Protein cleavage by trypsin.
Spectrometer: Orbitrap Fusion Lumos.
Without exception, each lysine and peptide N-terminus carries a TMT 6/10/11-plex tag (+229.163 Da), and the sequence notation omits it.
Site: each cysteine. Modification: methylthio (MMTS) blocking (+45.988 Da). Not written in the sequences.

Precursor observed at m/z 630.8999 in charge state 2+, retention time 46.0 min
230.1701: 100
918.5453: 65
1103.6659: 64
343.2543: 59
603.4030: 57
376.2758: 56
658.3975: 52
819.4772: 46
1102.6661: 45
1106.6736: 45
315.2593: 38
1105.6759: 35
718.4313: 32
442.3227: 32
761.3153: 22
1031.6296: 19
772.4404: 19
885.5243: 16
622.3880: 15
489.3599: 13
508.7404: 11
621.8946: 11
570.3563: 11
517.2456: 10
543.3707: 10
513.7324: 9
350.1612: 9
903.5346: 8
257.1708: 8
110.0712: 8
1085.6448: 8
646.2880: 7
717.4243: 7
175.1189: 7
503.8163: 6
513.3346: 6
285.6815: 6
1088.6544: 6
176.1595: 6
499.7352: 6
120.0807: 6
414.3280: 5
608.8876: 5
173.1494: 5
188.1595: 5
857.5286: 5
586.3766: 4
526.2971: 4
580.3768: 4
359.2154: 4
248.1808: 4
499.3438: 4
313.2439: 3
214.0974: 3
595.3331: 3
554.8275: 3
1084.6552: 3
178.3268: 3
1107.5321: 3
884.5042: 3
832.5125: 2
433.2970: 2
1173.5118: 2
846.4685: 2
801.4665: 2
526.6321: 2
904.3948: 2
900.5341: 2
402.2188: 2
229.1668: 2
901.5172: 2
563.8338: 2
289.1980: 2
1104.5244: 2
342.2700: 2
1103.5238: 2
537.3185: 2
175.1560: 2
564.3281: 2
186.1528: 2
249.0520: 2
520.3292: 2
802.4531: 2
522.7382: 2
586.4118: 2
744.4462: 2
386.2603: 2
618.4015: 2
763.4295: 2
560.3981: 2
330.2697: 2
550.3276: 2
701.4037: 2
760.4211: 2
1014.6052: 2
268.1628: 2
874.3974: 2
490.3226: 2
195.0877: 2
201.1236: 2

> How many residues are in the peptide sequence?
Residues: 7.

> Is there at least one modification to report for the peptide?
Yes. Modification entry: deamidation on N4.

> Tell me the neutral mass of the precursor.
With 1.00728 as the proton mass, (m/z − 1.00728) × 2 = 1259.785 Da.

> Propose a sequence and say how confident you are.
IVTN(+0.98)NLK - 0.99

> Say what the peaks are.
230.17: cleaved tag
918.55: y6+
343.25: b1+
603.40: y3+
376.28: y1+
658.40: b4+
819.48: y5+
315.26: a1+
718.43: y4+
442.32: b2+
772.44: b5+
885.52: b6+
622.39: precursor-NH3++
489.36: y2+
621.89: precursor-H2O++
543.37: b3+
414.33: a2+
857.53: a6+
586.38: y3-NH3+
801.47: y5-H2O+
900.53: y6-H2O+
901.52: y6-NH3+
802.45: y5-NH3+
744.45: a5+
701.40: y4-NH3+
201.12: int VT